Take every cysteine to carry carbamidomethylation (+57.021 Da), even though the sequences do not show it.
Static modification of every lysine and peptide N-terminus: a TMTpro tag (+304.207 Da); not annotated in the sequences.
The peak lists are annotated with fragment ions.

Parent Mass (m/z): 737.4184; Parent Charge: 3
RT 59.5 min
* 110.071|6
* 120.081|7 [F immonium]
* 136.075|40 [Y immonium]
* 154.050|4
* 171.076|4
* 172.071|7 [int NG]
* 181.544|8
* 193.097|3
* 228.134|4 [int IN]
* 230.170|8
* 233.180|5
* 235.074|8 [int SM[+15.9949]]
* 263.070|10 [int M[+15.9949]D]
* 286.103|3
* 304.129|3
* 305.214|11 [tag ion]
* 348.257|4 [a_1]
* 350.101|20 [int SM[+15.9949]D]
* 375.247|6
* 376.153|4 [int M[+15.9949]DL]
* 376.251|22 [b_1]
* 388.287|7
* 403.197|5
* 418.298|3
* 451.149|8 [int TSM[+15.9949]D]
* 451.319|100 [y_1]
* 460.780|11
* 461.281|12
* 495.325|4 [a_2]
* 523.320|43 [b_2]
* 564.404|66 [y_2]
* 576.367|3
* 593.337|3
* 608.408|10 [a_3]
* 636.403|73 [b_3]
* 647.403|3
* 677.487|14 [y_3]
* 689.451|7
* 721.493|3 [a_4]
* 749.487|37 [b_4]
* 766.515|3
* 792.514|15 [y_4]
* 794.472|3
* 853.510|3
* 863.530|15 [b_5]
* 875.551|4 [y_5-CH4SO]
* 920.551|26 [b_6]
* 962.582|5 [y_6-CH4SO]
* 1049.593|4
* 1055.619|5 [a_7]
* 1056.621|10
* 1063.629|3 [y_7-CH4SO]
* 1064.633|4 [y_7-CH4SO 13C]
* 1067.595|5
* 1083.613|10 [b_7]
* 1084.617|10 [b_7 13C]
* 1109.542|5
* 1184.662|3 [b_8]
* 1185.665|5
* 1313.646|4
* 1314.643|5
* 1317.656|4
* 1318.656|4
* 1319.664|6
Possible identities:
* AFLINGYTSM[+15.9949]DLLK - 99%
Modifications: oxidation on M10 | Chemical formula: C89[13C]14H166N18[15N]4O28S | Monoisotopic mass: 2209.2314 Da | Matched intensity: 78% | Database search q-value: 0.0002 | Protein match: Ankyrin repeat and sterile alpha motif domain-containing protein 1B (Anks1b, Q8BIZ1) | Organism: Mus musculus | Observed mass: 2209.233 Da | Residues the ladder does not order: S9-M10

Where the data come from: The sample originates from Mus musculus. The study compares seven quantitative proteomics strategies (label-free DDA, BoxCar, DIA, and several TMTpro methods including MS2, SPS-MS3, real-time search and complementary ion quantification) on cerebellum from wild type and Fmr1 knockout mice, a model of Fragile X Syndrome. Four biological replicates per genotype, each pooled from three mice, were prepared. In TMT runs all samples of both genotypes are multiplexed in one run. Experimental condition: material: cerebellum; tmt mix: wild type and Fmr1 knockout. Proteolysis was carried out with trypsin. The measurements used Orbitrap Eclipse as the mass spectrometer and HCD for fragmentation.